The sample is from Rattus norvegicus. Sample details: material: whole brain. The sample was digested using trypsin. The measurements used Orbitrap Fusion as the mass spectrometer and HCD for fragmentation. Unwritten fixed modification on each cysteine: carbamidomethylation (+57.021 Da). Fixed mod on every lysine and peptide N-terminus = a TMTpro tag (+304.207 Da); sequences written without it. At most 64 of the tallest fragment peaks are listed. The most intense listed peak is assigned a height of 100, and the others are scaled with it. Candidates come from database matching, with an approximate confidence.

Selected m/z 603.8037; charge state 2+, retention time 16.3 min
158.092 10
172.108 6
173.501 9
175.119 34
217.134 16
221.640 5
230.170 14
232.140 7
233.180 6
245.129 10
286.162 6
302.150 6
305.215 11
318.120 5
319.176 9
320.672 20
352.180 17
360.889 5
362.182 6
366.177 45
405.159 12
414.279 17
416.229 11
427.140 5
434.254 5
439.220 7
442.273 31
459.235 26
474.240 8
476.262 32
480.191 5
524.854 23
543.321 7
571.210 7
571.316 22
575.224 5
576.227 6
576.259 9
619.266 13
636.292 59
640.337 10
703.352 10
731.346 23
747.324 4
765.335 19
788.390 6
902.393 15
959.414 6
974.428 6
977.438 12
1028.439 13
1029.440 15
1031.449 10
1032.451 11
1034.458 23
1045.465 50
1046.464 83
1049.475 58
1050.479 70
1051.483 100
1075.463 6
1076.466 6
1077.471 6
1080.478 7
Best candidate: HECPFGR (prob. 99%)
PTMs: only the fixed ones | Formula: C46[13C]7H80N14[15N]2O14S | Error: -0.6 ppm | Backbone bonds with an ion: 5 of 6 | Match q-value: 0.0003
Peak annotations:
636.292 y5
175.119 y1
476.262 y4
442.273 b1
459.235 y4-NH3
731.346 b3
571.316 b2
765.335 y6
414.279 a1
619.266 y5-NH3
405.159 int CPF
305.215 tag ion
703.352 a3
158.092 y1-NH3
543.321 a2
232.140 y2
302.150 int PFG
362.182 y3-NH3
747.324 y6-H2O